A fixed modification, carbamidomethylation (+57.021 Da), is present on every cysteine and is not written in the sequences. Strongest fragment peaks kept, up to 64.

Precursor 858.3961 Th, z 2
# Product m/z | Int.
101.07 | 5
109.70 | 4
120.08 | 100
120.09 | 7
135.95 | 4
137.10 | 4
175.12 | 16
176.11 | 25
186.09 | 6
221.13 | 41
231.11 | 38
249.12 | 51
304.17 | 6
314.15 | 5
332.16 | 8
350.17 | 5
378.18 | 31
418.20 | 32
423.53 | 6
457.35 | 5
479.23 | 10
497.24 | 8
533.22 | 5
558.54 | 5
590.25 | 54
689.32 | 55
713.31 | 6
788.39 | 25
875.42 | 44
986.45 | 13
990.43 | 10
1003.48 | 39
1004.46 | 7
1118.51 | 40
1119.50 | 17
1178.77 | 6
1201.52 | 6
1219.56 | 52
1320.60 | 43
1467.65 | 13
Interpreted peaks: 175.12 [y1], 304.17 [y2], 418.20 [y3], 590.25 [y5], 689.32 [y6], 788.39 [y7], 875.42 [y8], 1003.48 [y9], 1118.51 [y10], 1219.56 [y11], 1320.60 [y12], 249.12 [b2], 497.24 [b4], 713.31 [b6], 986.45 [y9-NH3], 231.11 [b2-H2O], 378.18 [b3-H2O], 479.23 [b4-H2O], 221.13 [a2], 332.16 [internal TFT-H2O], 350.17 [internal TFT], 101.07 [imm. Q], 120.08 [imm. F]
Assignment: FTFTTDQSVVGDNER - 99%
PTMs: none
Chemical formula: C73H110N20O28
Bonds covered: 12 of 14
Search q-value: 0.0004
Precursor neutral mass: 1714.778 Da

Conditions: Protein digestion was performed with trypsin. The spectra come from Q Exactive HF, and fragmentation was by HCD.